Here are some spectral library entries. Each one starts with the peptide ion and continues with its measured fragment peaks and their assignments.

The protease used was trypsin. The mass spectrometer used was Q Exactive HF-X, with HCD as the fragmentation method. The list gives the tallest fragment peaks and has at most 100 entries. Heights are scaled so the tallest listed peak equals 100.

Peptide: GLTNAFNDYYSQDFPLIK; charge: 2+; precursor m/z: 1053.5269
117.056 4
120.083 14 imm(F)
129.104 12 y1-H2O
130.088 9 y1-NH3
133.088 5
136.078 8 imm(Y)
143.120 17 a2
147.115 21 y1
158.094 4 int NA-CO
169.135 4
171.115 16 b2
175.121 4
183.151 6 int PL-CO
185.167 5
186.090 7 int NA
197.131 6
211.147 17 int PL
213.163 4
216.101 20 int TN
228.138 5
254.153 12 b3-H2O
260.200 19 y2
272.164 14 b3
284.164 5
287.138 19 int TNA
293.117 7
300.945 12
324.233 7 int PLI
326.176 8
327.134 10
331.130 4 int SQD
333.160 6 int NAF
341.186 5
344.161 6
368.198 8 b4-H2O
369.182 6 b4-NH3
373.286 6 y3
386.207 4 b4
389.188 5
393.147 4 int NDY
406.207 8
412.222 11
417.049 4
422.208 8
429.251 7 a5
439.239 10 b5-H2O
440.220 25 b5-NH3
456.195 7
457.247 26 b5
470.340 100 y4
471.349 15
540.214 4 int FNDY
559.295 13
569.281 8
575.323 7
586.306 5 b6-H2O
587.292 14 b6-NH3
604.318 11 b6
617.410 35 y5
642.299 4
656.318 4
673.401 6
700.300 4
718.361 4 b7
732.441 17 y6
764.442 6
789.378 4
799.345 6
816.362 7 b8-NH3
843.477 5 y7-NH3
848.945 6
849.444 7
860.500 10 y7
897.550 4
912.370 4
947.533 43 y8
964.497 4
976.446 5
979.426 5 b9-NH3
990.544 4
996.461 4 b9
1031.545 5
1044.524 5 prec-H2O++
1074.511 4
1083.541 5
1110.596 40 y9
1145.540 6
1170.572 6
1235.625 5
1273.664 24 y10
1283.651 4
1292.607 7
1388.692 24 y11
1400.531 5
1485.726 5
1502.736 37 y12
1513.632 5
1632.766 4 y13-NH3
1649.808 29 y13
1720.839 9 y14
P(correct): 99%

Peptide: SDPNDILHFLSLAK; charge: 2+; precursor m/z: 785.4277
110.073 9 imm(H)
120.082 10 imm(F)
129.104 17 y1-H2O
130.088 9 y1-NH3
147.115 23 y1
159.115 10
173.131 70
183.151 25
200.142 6 y2-H2O
201.126 59 y2-NH3
203.069 6 b2
211.147 27
212.106 14
218.153 17 y2
234.148 10
243.112 18
263.142 5
270.148 100
278.156 5
288.159 40
300.941 9
311.175 13
314.185 9
327.134 32
339.170 11
340.191 32
341.224 8
342.181 25
356.197 13
359.233 6
369.217 36
410.245 23
418.271 13 y4
427.273 16
437.204 5
438.240 8
439.261 17
440.217 7
440.278 7
444.287 56
454.234 31
455.268 13
504.298 5
522.297 6
531.359 7 y5
538.331 13
539.328 30
550.289 5
567.320 28
591.870 20
592.372 34
607.351 8
608.355 9
621.366 9
625.370 5
626.366 7
634.328 6
635.867 6 y11++
642.278 7 b6
644.404 9
645.409 13
669.377 15
675.888 8 y12-NH3++
678.428 12 y6
679.411 6
684.396 82 y12++
718.373 13
718.705 21
719.032 10
720.440 10
721.440 14
721.926 6
735.924 9
736.427 14
743.476 9
744.477 13
771.383 9
771.964 6
776.913 5 prec-NH3++
815.488 22 y7
842.543 5
843.553 10
884.481 7
928.574 21 y8
952.533 29
972.591 11
973.597 12
1028.535 6
1041.665 9 y9
1060.589 6
1077.554 5
1141.618 7
1156.685 6 y10
1181.732 15
1182.731 55
1183.734 89
1270.729 5 y11
1319.726 6
1337.742 70
1369.836 9
P(correct): 99%

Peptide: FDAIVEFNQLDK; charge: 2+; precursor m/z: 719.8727
101.073 3 imm(Q)
102.057 3 imm(E)
110.276 3
120.082 38 imm(F)
129.104 8 y1-H2O
130.088 4 y1-NH3
136.077 6
143.120 2
145.099 2
147.115 9 y1
155.083 2
157.136 14 int AI-CO
171.115 3
173.094 2
175.121 3
183.152 6
185.131 8 int AI
185.167 4 int IV-CO
187.074 3 int DA
187.092 3
191.120 2
199.110 3
201.126 4 int VE-CO
210.028 5
211.147 17
213.164 3 int IV
215.141 2
217.101 7
219.152 2
226.122 2
227.105 2
229.121 5 int VE
235.111 16 a2
240.101 3
243.112 3 int NQ
243.137 3
244.133 2 y2-H2O
247.150 2
258.112 3
262.144 14 y2
263.106 70 b2
263.144 4
277.122 3 int EF
284.200 3 int AIV
288.139 3
300.159 8 int DAI
300.947 3
306.148 2 a3
310.180 6
311.142 2
334.144 100 b3
358.217 20
359.220 27
361.212 11
362.175 5
375.229 7 y3
382.181 3
390.180 4 int FNQ
399.230 4 int DAIV
401.224 12
419.234 18 a4
429.291 5
430.295 10
433.213 6
447.229 12 b4
457.289 5
458.291 12
486.261 3 y4-NH3
503.287 6 y4
508.286 10
509.286 19
519.226 2 int EFNQ
572.315 4
573.318 19
591.329 4
600.310 2 y5-NH3
617.332 11 y5
618.299 5
622.375 5
632.304 2
701.415 6
731.389 2
747.370 2 y6-NH3
764.403 24 y6
807.405 2
846.407 3
875.438 5 y7-H2O
881.500 7
882.503 8
893.447 41 y7
944.534 3
975.494 3 y8-NH3
992.517 73 y8
1010.536 3
1011.543 3
1012.550 3
1105.602 13 y9
1176.640 11 y10
1291.678 3 y11
1324.583 3
P(correct): 99%

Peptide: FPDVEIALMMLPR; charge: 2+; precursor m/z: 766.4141
110.072 4
120.083 38 imm(F)
126.168 4
129.104 10
136.077 5
175.121 5 y1
185.095 4 int PD-CO
187.111 4 int DV-CO
213.090 40 int PD
215.107 3 int DV
217.137 33 a2
229.121 6 int VE
245.131 19 b2
255.148 8 y2-NH3
256.169 7
271.387 3
272.175 30 y2
284.164 10
300.927 21
312.160 37 int PDV
344.151 5 int DVE
360.160 46 b3
385.261 16 y3
416.874 10
431.235 31 a4
441.203 40 int PDVE
459.230 19 b4
512.232 5
516.303 20 y4
554.288 19 int PDVEI
560.276 8 a5
588.278 28 b5
597.332 5
625.324 12 int PDVEIA
647.346 36 y5
648.340 8
673.363 10
692.878 18 y12++
701.368 5
738.425 4
748.419 5
760.430 53 y6
772.391 9 b7
831.468 100 y7
944.553 68 y8
1008.638 4
1016.526 5 b9
1055.570 5
1073.600 83 y9
1172.672 30 y10
1172.941 6
1173.650 10
1287.704 44 y11
1384.750 7 y12
P(correct): 99%

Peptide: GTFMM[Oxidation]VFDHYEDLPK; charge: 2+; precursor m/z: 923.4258
101.073 15
102.606 24
102.615 5
120.083 30 imm(F)
129.068 3
129.104 29 y1-H2O
130.088 5 y1-NH3
136.077 5 imm(Y)
147.115 19 y1
155.084 7
159.079 3 b2
175.122 11
201.126 3
213.090 5
226.158 17 y2-H2O
230.153 4
240.102 3
244.169 100 y2
247.113 3 int M[Oxidation]V
264.138 3
279.088 4 int MM[Oxidation]
283.144 21
288.138 28 b3-H2O
292.134 3
293.118 3 int YE
300.920 4
301.156 14
306.149 14 b3
344.176 4
357.254 26 y3
361.194 6
382.212 4
390.204 3
400.226 3
426.157 3 int FMM[Oxidation]
436.225 3
437.192 5 b4
464.222 5
472.282 9 y4
492.231 3
502.222 3
507.240 5
520.230 5 b5-CH4SO
537.276 3
545.281 3
566.215 5 b5-H2O
584.229 5 b5
591.306 3
601.329 6 y5
619.300 7 b6-CH4SO
658.291 5
660.234 3
665.286 4 b6-H2O
673.336 3 y11-CH4SO++
683.296 4 b6
692.347 7
705.331 6 y11++
738.852 6 y12-CH4SO++
745.312 3
764.396 7 y6
770.857 9 y12++
773.321 5
773.876 3
799.413 3
807.304 5
809.375 8
812.386 6 y13-CH4SO++
844.386 7 y13++
881.458 3
882.413 5
882.927 4
891.425 30 prec-CH4SO++
893.474 3
901.452 15 y7
905.470 6
906.467 7
914.429 9
920.389 8
1013.496 3
1016.481 14 y8
1018.467 3
1019.465 6
1058.512 4
1082.460 4 b9
1102.507 3
1132.619 3
1163.552 27 y9
1166.504 3
1199.536 3
1262.619 17 y10
1319.671 10
1345.660 9 y11-CH4SO
1383.671 22
1409.657 8 y11
1425.602 9 b12-CH4SO
1489.594 12 b12
1538.686 9 b13-CH4SO
1546.743 3
1602.677 14 b13
1617.732 6
P(correct): 99%